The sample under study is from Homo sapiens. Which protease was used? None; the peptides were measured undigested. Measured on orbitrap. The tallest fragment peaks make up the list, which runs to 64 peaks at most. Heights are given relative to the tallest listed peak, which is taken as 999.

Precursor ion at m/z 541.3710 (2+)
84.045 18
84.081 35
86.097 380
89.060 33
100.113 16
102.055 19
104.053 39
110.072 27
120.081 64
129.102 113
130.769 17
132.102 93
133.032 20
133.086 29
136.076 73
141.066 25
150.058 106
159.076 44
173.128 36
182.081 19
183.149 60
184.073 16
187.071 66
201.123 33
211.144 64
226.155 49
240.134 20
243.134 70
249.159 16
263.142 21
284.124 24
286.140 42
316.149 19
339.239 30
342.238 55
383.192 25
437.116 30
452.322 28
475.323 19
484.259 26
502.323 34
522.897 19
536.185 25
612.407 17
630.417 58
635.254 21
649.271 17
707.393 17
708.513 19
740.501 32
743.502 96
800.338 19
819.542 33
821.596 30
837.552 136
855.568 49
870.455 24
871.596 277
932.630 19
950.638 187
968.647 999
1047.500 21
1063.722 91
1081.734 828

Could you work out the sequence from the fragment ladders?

The precursor's neutral mass is 1080.727 Da, given m/z 541.3710 and charge 2+.

y series, read from the C-terminus, starting from water plus a proton (19.018):
y1 132.102: +113.084 = L/I
y ion 502.323: +370.221 = a gap of unknown composition
y ion 630.417: +128.094 = K
y ion 743.502: +113.085 = L/I
y ion 871.596: +128.094 = K
y ion 968.647: +97.051 = P
Taking the last y ion from MH+ leaves 113.09 = L/I

Starting from a proton (1.007), the b series reads from the N-terminus:
b2 211.144: +210.137 = maybe L/I + P; order not shown
b3 339.239: +128.095 = K
b4 452.322: +113.083 = L/I
b6 708.513: +256.191 = tentatively K + K
b7 821.596: +113.083 = L/I
b8 950.638: +129.042 = E
End of the b ladder to MH+ - H2O: 113.09 = L/I

Joining the ladders at b 708.513 and y 502.323: 128.09 = K

The peptide comes out as LPKLKKLEL, calculated mass 1080.727 Da. Caveat: nothing in these steps tells L from I.

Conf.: 99%
Peak assignments: 84.045 (imm(E-H2O)), 84.081 (imm(K-NH3)), 86.097 (imm(L/I)), 102.055 (imm(E)), 132.102 (y1), 183.149 (a2), 211.144 (b2), 226.155 (int. PK), 243.134 (y2-H2O), 339.239 (b3), 452.322 (b4), 502.323 (y4), 612.407 (y5-H2O), 630.417 (y5), 708.513 (b6), 743.502 (y6), 821.596 (b7), 871.596 (y7), 932.630 (b8-H2O), 950.638 (b8), 968.647 (y8), 1081.734 (precursor)